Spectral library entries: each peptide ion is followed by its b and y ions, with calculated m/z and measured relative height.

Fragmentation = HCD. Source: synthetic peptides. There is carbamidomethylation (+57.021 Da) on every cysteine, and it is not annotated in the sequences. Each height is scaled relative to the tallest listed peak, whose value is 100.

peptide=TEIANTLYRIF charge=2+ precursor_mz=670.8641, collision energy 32
<peaks>
231.098; 100% "b2",
997.547; 67% "y8",
926.509; 46% "y7",
598.335; 25% "y4",
1110.631; 25% "y9",
812.466; 24% "y6",
711.419; 23% "y5",
344.182; 19% "b3",
435.271; 12% "y3",
166.086; 6% "y1",
415.219; 5% "b4",
1062.558; 4% "b9",
279.170; 3% "y2",
630.309; 2% "b6",
531.783; 1% "b9²⁺"
</peaks>

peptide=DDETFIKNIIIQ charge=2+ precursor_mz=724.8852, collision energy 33
<peaks>
147.076; 100% "y1",
1076.526; 58% "b9",
260.160; 42% "y2",
963.442; 36% "b8",
1189.610; 28% "b10",
721.304; 27% "b6",
608.220; 21% "b5",
231.061; 17% "b2",
360.104; 13% "b3",
461.151; 12% "b4",
849.399; 11% "b7",
538.767; 10% "b9²⁺",
482.225; 9% "b8²⁺",
1302.694; 4% "b11"
</peaks>

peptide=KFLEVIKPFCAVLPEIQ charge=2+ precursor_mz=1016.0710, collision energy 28
<peaks>
486.256; 100% "y4",
886.494; 21% "b15²⁺",
730.450; 19% "b6",
943.036; 19% "b16²⁺",
260.160; 18% "y2",
599.340; 17% "y5",
773.447; 17% "b13²⁺",
858.545; 13% "b7",
1545.886; 13% "b13",
617.366; 8% "b5",
716.905; 7% "b12²⁺",
1432.802; 6% "b12",
147.076; 5% "y1",
518.297; 4% "b4",
821.973; 4% "b14²⁺",
1173.597; 4% "y10",
1301.692; 3% "y11",
276.171; 2% "b2",
389.255; 2% "b3",
667.370; 2% "b11²⁺",
1333.734; 2% "b11",
1102.666; 1% "b9"
</peaks>

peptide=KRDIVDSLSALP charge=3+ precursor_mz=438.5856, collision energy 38
<peaks>
116.071; 100% "y1",
727.410; 11% "b6",
814.442; 6% "b7",
407.725; 4% "b7²⁺",
612.383; 4% "b5",
229.155; 3% "y2",
364.208; 3% "b6²⁺",
400.230; 3% "b3",
513.314; 2% "b4",
927.526; 2% "b8",
1014.558; 2% "b9",
1085.595; 2% "b10",
257.161; 1% "b4²⁺",
464.267; 1% "b8²⁺",
507.783; 1% "b9²⁺"
</peaks>

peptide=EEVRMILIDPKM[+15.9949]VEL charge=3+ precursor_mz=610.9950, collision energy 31
<peaks>
132.102; 100% "y1",
871.471; 81% "b7",
732.396; 69% "y6",
1099.582; 66% "b9",
758.387; 54% "b6",
984.555; 36% "b8",
366.702; 25% "y6²⁺",
645.302; 18% "b5",
537.299; 16% "y9²⁺",
736.386; 15% "b12²⁺",
847.423; 15% "y7",
785.920; 13% "b13²⁺",
379.697; 12% "b6²⁺",
436.239; 9% "b7²⁺",
850.442; 9% "b14²⁺",
1324.729; 9% "b11",
259.092; 8% "b2",
261.145; 6% "y2",
514.262; 6% "b4",
635.343; 6% "y5",
737.412; 6% "y12²⁺",
960.507; 6% "y8",
323.155; 5% "b5²⁺",
507.248; 5% "y4",
424.215; 3% "y7²⁺",
480.757; 2% "y8²⁺",
598.821; 2% "b10²⁺",
1073.591; 2% "y9",
1196.634; 2% "b10",
492.781; 1% "b8²⁺"
</peaks>